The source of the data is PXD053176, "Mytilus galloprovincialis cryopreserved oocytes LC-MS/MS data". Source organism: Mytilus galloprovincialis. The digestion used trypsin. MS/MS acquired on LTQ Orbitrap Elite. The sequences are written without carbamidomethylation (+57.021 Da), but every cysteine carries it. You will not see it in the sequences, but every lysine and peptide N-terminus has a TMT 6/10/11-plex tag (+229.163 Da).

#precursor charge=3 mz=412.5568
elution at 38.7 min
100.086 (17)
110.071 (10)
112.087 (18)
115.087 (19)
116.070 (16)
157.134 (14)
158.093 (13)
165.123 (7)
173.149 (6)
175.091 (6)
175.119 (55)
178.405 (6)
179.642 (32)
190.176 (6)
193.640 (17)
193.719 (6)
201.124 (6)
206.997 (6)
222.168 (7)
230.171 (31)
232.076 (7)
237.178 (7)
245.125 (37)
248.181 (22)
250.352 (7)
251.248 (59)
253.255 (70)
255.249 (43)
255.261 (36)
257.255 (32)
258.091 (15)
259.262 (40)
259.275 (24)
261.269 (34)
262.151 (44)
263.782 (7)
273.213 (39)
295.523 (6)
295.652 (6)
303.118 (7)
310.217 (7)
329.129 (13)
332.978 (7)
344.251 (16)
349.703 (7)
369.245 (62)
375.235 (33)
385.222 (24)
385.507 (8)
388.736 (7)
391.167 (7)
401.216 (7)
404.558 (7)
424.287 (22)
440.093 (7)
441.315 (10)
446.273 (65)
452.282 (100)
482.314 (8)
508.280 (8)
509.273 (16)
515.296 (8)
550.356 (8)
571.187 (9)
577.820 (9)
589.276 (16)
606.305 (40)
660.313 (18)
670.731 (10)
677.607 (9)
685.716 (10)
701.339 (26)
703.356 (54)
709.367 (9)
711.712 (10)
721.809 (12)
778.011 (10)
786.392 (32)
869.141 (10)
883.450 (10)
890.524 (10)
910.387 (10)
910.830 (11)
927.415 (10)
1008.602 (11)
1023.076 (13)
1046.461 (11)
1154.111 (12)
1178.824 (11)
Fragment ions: y1 (175.119), y2 (262.151), y3 (375.235), y4 (446.273), y5 (606.305), y6 (703.356), b1++ (193.640), y1-NH3 (158.093), y2-NH3 (245.125), y5-NH3 (589.276), y7-CH4SO (786.392), b2-H2O (515.296), internal PCA (329.129), Imm-R-NH3 (112.087), cleaved tag (230.171)
Call: RM(+15.99)PCAISR
Confidence: almost certain
Calculated monoisotopic mass: 1234.6477 Da; Intensity explained: 28%; Bonds covered: 7 of 7; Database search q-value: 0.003; From protein: Vitellogenin domain-containing protein (MGAL_10B076141, A0A8B6HLJ4); Position in protein: 532-539; Taxon: Mytilus galloprovincialis; Observed mass: 1234.649 Da